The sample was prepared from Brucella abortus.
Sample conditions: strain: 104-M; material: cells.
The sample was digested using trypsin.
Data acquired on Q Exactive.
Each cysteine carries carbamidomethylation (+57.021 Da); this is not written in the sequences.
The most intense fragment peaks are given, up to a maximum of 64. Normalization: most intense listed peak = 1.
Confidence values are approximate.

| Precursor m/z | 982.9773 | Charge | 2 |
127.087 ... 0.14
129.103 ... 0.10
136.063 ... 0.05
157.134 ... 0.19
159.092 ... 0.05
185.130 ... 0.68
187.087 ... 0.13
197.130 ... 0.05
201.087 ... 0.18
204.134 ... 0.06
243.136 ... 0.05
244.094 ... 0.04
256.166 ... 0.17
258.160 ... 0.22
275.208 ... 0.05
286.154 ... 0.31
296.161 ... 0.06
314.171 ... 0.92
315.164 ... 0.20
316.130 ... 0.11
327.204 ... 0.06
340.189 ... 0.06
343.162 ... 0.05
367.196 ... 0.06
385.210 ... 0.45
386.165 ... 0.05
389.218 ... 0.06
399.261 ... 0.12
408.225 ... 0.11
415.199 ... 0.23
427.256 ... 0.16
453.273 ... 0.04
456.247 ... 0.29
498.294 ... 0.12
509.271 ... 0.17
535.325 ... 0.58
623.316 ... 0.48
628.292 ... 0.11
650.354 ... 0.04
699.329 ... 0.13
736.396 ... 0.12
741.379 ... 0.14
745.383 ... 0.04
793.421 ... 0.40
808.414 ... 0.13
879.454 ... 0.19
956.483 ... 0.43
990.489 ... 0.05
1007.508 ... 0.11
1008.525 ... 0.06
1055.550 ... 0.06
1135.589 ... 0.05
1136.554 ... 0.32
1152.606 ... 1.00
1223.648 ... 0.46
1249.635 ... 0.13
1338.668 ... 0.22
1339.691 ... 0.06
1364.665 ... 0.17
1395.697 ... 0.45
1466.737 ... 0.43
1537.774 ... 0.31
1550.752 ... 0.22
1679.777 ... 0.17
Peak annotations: 275.21: y(2) +KK, 535.33: y(4) +PY, 650.35: y(5) +D, 808.41: y(7) +AS, 879.45: y(8) +A, 1007.51: y(9) +Q, 1136.55: y(10) +E, 1249.64: y(11) +I, 1364.67: y(12) +D, 1550.75: y(13) +W, 1679.78: y(14) +E, 286.15: b(2) +VW, 415.20: b(3) +E, 129.10: y(1)-H2O, 990.49: y(9)-NH3, 258.16: a(2), 389.22: int PYK, 159.09: immonium W
ID: VWEWDIEQAASDPYKK
Estimated confidence: very high, 99%
Mods: none
Elemental formula: C91H129N21O28
Calculated monoisotopic mass: 1963.9316 Da
Intensity explained: 24%
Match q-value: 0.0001
Protein match: Sugar ABC transporter, periplasmic sugar-binding protein (BruAb1_0230, Q57FE7)
Position in protein: 360-375
Neutral mass: 1963.940 Da
Another precursor seems to contribute: IAEIAAGDAPVYGINTGFGK, charge 2, m/z 982.51; its peaks: 204.13: y(2), 314.17: b(3), 408.23: y(4), 427.26: b(4), 498.29: b(5), 509.27: y(5), 623.32: y(6), 736.40: y(7), 741.38: b(8), 793.42: y(8), 956.48: y(9), 1055.55: y(10), 1152.61: y(11), 1338.67: y(13)